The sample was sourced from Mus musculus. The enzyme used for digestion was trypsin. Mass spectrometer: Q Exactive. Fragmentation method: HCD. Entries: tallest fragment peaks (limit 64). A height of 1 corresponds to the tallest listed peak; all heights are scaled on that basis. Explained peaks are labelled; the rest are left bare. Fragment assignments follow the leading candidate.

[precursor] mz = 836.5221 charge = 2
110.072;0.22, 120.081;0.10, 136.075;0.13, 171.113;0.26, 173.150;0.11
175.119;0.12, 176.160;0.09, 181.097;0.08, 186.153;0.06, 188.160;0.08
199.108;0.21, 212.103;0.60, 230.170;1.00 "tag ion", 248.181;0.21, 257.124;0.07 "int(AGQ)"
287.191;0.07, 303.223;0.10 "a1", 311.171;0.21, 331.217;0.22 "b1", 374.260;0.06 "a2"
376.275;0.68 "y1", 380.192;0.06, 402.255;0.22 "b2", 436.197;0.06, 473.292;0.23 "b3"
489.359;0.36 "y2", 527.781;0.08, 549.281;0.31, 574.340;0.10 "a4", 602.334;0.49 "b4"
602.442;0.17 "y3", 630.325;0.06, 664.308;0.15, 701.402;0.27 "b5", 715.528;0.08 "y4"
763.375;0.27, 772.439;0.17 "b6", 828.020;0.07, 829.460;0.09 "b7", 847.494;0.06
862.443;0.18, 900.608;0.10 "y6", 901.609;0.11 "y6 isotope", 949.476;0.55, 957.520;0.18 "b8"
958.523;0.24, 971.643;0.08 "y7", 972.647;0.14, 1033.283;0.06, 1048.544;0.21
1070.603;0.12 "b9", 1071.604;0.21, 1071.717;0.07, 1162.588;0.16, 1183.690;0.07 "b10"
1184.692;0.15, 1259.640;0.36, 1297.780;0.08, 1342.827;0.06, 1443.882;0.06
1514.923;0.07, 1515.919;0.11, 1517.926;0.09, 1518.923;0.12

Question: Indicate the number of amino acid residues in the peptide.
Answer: 12 amino acid residues.

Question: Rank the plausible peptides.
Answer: [TMT6plex]-TAAEVAGQLIIK[TMT6plex] (99%)